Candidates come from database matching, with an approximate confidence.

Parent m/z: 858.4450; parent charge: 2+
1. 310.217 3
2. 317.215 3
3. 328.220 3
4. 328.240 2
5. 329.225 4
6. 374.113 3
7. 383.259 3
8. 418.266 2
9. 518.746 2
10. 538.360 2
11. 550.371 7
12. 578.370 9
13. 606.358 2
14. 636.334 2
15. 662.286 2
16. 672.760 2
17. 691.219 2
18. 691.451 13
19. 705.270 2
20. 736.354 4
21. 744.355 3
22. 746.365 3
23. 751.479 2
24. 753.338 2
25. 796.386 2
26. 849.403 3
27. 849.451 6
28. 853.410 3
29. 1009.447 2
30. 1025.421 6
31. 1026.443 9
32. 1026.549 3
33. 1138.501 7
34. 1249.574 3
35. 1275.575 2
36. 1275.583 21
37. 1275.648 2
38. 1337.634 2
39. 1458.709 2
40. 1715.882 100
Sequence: IITIHLGN(+0.98)GC(+57.02)SMTAVK, probability 0.80
Labelled peaks: prec 1715.88, y12 1275.58, b6 691.45, b5 578.37, y11 1138.50, a5 550.37, y10 1025.42, prec-H2O²⁺ 849.45, y14-H2O²⁺ 736.35, b3-H2O 310.22, y3 317.22, b3 328.22, y6 636.33, y4 418.27

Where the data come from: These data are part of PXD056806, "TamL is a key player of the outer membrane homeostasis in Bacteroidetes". The material is from Flavobacterium johnsoniae. Sample details: medium: CYE medium. Protein digestion was performed with trypsin. Note that the instrument was timsTOF Pro.